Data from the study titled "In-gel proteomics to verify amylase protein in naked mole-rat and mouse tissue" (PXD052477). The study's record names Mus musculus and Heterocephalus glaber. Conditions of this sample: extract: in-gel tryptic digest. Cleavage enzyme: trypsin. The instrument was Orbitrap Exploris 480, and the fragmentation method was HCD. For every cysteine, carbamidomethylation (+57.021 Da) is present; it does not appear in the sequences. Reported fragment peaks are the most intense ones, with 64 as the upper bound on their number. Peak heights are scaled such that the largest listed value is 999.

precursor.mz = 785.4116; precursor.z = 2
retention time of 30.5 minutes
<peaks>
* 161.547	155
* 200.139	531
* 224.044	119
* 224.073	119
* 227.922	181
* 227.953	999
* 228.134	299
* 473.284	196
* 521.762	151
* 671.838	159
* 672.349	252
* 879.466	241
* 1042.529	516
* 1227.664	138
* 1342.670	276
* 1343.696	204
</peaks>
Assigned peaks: 473.284 [y(4)], 879.466 [y(7)], 1042.529 [y(8)], 521.762 [y(8)++], 1342.670 [y(11)], 671.838 [y(11)++], 228.134 [b(2)], 200.139 [a(2)]
Proposed sequence: NISNVYYKDQLGR [strong]
Matched intensity: 52% | Bonds covered: 4 of 12 | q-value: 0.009 | Source protein: Nebulette isoform X2 (Nebl, A0AAX6REK6) | Position in protein: 683-695 | Order not fixed by the main ion series: N1-I2, S3-V5, Y7-D9, Q10-R13